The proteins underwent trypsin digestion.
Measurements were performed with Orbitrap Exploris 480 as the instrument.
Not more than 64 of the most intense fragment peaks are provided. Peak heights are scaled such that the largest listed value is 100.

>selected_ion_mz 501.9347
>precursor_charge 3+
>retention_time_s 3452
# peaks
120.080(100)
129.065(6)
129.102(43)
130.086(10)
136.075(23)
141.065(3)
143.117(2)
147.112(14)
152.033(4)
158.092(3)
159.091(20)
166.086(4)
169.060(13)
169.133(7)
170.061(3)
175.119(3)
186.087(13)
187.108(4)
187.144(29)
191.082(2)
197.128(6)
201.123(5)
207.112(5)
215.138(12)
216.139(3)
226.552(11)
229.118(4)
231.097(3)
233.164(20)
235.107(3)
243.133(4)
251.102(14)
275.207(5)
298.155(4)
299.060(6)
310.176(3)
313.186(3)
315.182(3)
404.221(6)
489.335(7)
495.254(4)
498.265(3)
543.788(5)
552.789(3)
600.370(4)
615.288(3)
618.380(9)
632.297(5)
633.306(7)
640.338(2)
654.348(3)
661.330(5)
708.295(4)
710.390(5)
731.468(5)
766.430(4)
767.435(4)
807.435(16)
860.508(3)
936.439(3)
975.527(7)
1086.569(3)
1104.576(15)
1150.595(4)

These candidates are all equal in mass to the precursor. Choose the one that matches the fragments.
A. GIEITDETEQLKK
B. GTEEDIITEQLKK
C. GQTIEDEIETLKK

The answer is C.

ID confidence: 99%
Fragment ions:
  129.102 y1-H2O+
  130.086 y1-NH3+
  147.112 y1+
  158.092 a2+
  169.060 b2-NH3+
  186.087 b2+
  275.207 y2+
  489.335 y4+
  543.788 y9-H2O++
  552.789 y9++
  600.370 y5-H2O+
  618.380 y5+
  731.468 y6+
  860.508 y7+
  975.527 y8+
  1086.569 y9-H2O+
  1104.576 y9+